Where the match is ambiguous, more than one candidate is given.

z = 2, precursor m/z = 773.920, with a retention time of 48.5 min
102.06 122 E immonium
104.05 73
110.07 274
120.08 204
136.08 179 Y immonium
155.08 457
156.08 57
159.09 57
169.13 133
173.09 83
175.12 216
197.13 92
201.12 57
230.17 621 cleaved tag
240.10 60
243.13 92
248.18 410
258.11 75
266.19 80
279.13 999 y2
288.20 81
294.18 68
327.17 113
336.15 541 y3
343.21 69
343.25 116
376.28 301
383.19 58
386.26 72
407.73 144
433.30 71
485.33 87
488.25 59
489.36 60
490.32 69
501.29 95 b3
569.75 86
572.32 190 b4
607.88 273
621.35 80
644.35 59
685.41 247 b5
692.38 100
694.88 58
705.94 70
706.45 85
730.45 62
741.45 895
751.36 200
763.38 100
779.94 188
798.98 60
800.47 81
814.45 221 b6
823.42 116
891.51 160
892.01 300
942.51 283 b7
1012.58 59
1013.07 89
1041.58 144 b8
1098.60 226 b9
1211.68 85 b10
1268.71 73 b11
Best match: [TMT6plex]-AAEALEQVGLGPY - firm, 99%
Mods: a TMT 6/10/11-plex tag on the N-terminus; Molecular formula: C67[13C]4H112N15[15N]O22; Monoisotopic mass: 1545.8242 Da; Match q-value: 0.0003; Order not shown by the fragments: A1-E3, P12-Y13

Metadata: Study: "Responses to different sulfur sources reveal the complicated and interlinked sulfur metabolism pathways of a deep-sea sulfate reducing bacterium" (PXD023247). Sample origin: Oceanidesulfovibrio marinus. Sample details: run type: fraction series; strain: CS1; material: cells. The peptides come from proteins digested with trypsin. Which instrument and fragmentation? Q Exactive Plus and HCD.